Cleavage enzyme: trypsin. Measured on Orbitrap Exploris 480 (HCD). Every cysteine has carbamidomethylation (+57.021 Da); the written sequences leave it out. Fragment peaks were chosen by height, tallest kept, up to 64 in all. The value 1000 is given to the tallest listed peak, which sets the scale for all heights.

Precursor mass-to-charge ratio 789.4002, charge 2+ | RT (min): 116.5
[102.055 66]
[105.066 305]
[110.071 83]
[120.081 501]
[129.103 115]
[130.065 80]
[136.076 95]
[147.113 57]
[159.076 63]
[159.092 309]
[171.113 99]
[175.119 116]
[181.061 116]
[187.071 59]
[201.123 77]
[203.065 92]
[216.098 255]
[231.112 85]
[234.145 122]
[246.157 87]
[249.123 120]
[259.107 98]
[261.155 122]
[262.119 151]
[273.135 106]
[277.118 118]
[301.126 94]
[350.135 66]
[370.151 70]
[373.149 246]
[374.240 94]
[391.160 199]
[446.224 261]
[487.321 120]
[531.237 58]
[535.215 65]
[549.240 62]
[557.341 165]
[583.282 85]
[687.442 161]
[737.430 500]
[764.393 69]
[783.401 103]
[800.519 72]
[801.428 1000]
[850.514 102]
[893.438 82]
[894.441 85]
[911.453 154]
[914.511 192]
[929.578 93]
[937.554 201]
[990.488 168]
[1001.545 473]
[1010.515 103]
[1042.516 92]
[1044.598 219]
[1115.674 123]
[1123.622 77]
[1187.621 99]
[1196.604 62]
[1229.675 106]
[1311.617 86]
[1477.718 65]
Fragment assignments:
  175.119 y(1)
  246.157 y(2)
  557.341 y(5)
  801.428 y(7)
  914.511 y(8)
  1001.545 y(9)
  1187.621 y(10)
  277.118 b(2)
  391.160 b(3)
  737.430 y(7)-CH4SO
  850.514 y(8)-CH4SO
  1123.622 y(10)-CH4SO
  259.107 b(2)-H2O
  373.149 b(3)-H2O
  102.055 a(1)
  249.123 a(2)
  120.081 imm. F
  159.092 imm. W
Match: EFNWSLPM[Oxidation]PTIAR
Posterior probability: 90%
Alternative assignments: none close
Mass error: +9.5 ppm
Backbone bonds with an ion: 8 of 12
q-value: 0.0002
Precursor neutral mass: 1576.786 Da